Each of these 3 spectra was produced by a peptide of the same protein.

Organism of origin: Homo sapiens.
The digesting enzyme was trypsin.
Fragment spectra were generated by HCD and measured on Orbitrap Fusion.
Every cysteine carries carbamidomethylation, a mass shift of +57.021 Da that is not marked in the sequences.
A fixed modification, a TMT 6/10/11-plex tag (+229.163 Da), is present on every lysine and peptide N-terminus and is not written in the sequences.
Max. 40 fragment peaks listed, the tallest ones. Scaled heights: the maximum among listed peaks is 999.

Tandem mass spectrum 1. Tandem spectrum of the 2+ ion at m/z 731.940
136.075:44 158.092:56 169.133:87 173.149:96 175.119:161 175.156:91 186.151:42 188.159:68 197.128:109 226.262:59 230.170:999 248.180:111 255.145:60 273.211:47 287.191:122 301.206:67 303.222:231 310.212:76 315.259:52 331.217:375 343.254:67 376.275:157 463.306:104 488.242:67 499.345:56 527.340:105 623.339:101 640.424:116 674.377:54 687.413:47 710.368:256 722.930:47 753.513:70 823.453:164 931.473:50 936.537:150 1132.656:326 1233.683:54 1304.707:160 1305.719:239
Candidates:
1. TPVLLSCSK, 0.99
Peak assignments: {"tag ion": 230.170, "b1": 331.217, "y8": 1132.656, "y4": 710.368, "a1": 303.222, "y5": 823.453, "y1": 376.275, "y6": 936.537, "b4": 640.424, "internal PV": 197.128, "b3": 527.340, "y2": 463.306, "y3": 623.339, "internal PV-CO": 169.133, "internal PVL": 310.212, "b5": 753.513, "a3": 499.345, "parent-H2O^2": 722.930}

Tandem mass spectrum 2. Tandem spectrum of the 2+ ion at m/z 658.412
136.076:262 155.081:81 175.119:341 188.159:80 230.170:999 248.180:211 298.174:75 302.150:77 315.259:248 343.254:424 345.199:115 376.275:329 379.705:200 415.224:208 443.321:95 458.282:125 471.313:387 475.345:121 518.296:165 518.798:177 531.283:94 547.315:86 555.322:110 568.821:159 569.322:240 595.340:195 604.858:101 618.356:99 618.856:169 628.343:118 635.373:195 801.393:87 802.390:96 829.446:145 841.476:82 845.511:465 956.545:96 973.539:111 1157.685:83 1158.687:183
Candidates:
1. LQPLCVK, 0.99
Peak assignments: {"tag ion": 230.170, "y5": 845.511, "b1": 343.254, "b2": 471.313, "y1": 376.275, "a1": 315.259, "y3": 635.373, "y2": 475.345, "y6-NH3": 956.545, "a2": 443.321, "b5": 841.476}

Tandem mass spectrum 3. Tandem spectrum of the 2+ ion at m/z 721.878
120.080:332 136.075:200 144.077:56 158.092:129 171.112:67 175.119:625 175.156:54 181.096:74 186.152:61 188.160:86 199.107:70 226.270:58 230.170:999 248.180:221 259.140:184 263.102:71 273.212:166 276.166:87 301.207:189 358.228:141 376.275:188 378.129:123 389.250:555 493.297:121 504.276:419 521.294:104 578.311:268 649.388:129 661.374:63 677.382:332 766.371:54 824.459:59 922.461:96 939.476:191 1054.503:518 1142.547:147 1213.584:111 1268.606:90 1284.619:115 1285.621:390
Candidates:
1. AGYGVFDDITR, 0.99
Peak assignments: {"tag ion": 230.170, "y1": 175.119, "y3": 389.250, "b8": 1054.503, "y4": 504.276, "b5": 677.382, "Imm-F": 120.080, "b4": 578.311, "Imm-Y": 136.075, "b7": 939.476, "b1": 301.207, "y2-NH3": 259.140, "a1": 273.212, "y10": 1142.547, "b2": 358.228, "y1-NH3": 158.092, "a5": 649.388, "internal FDD": 378.129, "a3": 493.297, "b3": 521.294, "y8": 922.461, "y2": 276.166, "internal FD": 263.102, "y6": 766.371}

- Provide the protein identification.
  Alsin (ALS2, Q96Q42).